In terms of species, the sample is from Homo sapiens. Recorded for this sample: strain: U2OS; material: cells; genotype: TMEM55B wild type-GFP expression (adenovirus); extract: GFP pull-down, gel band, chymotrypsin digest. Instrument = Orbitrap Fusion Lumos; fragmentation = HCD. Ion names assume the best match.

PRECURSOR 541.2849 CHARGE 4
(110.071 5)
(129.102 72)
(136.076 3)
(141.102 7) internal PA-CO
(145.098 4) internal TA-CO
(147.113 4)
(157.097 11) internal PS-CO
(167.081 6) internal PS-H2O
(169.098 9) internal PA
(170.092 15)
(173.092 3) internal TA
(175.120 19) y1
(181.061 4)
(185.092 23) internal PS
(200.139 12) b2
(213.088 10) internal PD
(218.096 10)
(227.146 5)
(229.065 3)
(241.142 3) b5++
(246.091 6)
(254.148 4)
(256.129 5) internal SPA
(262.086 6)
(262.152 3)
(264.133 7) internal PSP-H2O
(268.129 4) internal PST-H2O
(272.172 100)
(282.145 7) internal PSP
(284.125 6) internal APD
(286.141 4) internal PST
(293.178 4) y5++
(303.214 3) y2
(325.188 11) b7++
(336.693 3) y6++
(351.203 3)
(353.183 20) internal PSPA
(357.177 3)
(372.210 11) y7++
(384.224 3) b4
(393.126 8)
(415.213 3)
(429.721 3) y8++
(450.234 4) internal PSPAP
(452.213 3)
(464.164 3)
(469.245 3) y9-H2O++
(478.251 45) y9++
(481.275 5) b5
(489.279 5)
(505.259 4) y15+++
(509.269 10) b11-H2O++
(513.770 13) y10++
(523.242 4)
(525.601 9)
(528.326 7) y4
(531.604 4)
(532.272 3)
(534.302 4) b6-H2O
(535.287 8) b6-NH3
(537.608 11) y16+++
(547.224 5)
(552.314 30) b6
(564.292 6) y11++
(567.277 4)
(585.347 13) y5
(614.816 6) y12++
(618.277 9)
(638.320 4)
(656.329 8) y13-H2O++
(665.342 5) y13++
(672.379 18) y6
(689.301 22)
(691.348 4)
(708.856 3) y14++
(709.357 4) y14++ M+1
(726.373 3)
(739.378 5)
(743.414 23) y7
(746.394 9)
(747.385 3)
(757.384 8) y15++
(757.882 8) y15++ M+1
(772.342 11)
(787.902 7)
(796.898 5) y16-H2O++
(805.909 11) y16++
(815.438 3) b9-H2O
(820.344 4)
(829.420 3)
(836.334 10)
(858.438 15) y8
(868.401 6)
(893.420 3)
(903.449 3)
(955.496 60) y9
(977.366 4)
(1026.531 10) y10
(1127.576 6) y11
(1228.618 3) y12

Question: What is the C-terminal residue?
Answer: Arginine, R.

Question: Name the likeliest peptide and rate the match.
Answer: {"AKPSPAPPSTTTAPDASGPQKR": "99%"}
Likely also present: NM(+15.99)MAAC(+57.02)DPR/2 at m/z 541.21, with 262.086 is b2; 272.172 is y2; 393.126 is b3; 464.164 is b4; 689.301 is y6; 820.344 is y7